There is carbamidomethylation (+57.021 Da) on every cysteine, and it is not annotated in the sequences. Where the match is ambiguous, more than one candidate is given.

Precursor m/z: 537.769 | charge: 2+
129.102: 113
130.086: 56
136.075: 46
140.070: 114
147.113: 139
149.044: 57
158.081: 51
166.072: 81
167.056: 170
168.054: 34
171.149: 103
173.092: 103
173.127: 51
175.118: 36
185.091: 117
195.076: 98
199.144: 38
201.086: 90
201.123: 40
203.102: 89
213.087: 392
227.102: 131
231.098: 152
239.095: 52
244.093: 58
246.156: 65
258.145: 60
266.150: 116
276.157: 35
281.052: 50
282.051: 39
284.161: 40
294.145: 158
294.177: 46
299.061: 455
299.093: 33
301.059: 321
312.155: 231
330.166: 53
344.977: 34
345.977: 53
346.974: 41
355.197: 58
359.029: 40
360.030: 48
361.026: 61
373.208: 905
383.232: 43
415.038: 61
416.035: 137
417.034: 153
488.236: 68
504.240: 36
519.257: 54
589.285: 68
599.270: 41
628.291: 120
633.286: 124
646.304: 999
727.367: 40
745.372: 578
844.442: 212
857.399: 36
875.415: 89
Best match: ETVVGTDPEK [high]
Mods: none
Theoretical neutral mass: 1073.5241 Da
Share of listed intensity explained: 58%
Bond coverage: 8 of 9
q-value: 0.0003
Neutral mass: 1073.523 Da
Peak identities: 129.102: y1-H2O | 130.086: y1-NH3 | 147.113: y1 | 171.149: internal VV-CO | 173.127: internal TV-CO | 199.144: internal VV | 201.123: internal TV | 203.102: a2 | 213.087: b2-H2O | 227.102: internal PE | 231.098: b2 | 258.145: y2-H2O | 276.157: y2 | 312.155: b3-H2O | 330.166: b3 | 355.197: y3-H2O | 373.208: y3 | 488.236: y4 | 589.285: y5 | 628.291: y6-H2O | 646.304: y6 | 727.367: y7-H2O | 745.372: y7 | 844.442: y8

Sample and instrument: Enzyme: trypsin. The instrument in this experiment was Q Exactive HF; ions were fragmented by HCD.